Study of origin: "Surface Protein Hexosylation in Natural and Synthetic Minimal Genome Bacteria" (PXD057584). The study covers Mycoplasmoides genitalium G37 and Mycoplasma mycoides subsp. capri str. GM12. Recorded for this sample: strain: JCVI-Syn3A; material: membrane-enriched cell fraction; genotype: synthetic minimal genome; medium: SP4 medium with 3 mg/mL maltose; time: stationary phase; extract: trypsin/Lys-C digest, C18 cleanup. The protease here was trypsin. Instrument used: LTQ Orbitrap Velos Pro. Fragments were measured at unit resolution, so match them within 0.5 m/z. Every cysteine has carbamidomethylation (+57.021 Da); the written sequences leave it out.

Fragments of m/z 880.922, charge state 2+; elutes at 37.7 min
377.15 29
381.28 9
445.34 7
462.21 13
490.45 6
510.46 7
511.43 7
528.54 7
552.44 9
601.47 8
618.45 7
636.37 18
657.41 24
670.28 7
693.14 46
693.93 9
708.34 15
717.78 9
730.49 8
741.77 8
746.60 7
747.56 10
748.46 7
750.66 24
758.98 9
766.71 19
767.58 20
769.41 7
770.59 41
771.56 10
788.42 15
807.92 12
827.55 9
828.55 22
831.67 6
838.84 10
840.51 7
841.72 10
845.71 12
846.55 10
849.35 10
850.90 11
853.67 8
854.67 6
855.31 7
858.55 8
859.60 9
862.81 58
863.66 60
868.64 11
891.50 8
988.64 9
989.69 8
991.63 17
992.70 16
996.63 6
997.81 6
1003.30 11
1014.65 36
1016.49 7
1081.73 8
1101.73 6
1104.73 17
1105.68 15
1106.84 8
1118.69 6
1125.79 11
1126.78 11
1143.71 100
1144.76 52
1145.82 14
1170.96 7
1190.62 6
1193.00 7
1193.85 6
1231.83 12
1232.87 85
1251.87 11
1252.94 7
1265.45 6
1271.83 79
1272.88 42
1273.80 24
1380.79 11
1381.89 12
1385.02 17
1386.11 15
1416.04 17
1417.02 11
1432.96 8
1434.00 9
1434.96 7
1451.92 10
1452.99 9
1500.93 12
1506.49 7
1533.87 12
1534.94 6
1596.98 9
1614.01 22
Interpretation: FNDIKEEDIFEAYK, high
PTMs: none; Monoisotopic mass: 1759.8305 Da; Matched intensity: 44%; Bond coverage: 11 of 13; Measured neutral mass: 1759.829 Da
Assigned peaks:
* 381.28 = y3
* 490.45 = b4
* 510.46 = y4
* 601.47 = b5-NH3
* 618.45 = b5
* 657.41 = y5
* 693.14 = y11++
* 730.49 = b6-NH3
* 747.56 = b6
* 750.66 = y12++
* 770.59 = y6
* 771.56 = y6 iso1
* 858.55 = b7-H2O
* 859.60 = b7-NH3
* 991.63 = b8
* 996.63 = y8-H2O
* 1014.65 = y8
* 1104.73 = b9
* 1105.68 = b9 iso1
* 1143.71 = y9
* 1144.76 = y9 iso1
* 1251.87 = b10
* 1252.94 = b10 iso1
* 1271.83 = y10
* 1272.88 = y10 iso1
* 1380.79 = b11
* 1385.02 = y11
* 1386.11 = y11 iso1
* 1451.92 = b12
* 1452.99 = b12 iso1
* 1596.98 = b13-H2O or y13-NH3
* 1614.01 = y13